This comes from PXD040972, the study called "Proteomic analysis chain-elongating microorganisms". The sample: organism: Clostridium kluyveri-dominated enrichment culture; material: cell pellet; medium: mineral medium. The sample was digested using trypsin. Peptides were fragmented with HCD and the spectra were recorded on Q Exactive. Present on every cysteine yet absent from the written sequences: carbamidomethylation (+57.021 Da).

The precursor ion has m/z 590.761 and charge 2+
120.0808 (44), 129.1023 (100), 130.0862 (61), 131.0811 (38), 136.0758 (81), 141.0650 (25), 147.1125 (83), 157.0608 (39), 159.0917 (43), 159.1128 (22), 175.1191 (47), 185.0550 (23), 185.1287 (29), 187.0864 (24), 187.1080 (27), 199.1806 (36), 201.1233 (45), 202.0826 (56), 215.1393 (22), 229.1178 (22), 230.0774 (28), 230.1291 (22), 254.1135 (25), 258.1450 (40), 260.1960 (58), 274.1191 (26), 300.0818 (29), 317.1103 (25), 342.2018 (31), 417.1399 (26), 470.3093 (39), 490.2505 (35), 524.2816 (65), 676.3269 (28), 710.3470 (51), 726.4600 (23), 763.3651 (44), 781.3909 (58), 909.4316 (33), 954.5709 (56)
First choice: SNDTSWDDIK (confident)
Formula: C49H73N13O21 | Backbone bonds with an ion: 7 of 9 | Measured neutral mass: 1179.507 Da | Residues whose order the peaks leave open: S1-N2
Fragment annotation: 129.1023 = y1-H2O; 130.0862 = y1-NH3; 147.1125 = y1; 159.0917 = imm. W; 185.0550 = b2-NH3; 202.0826 = b2; 260.1960 = y2; 300.0818 = b3-NH3; 317.1103 = b3; 417.1399 = internal WDD; 490.2505 = y4; 676.3269 = y5; 763.3651 = y6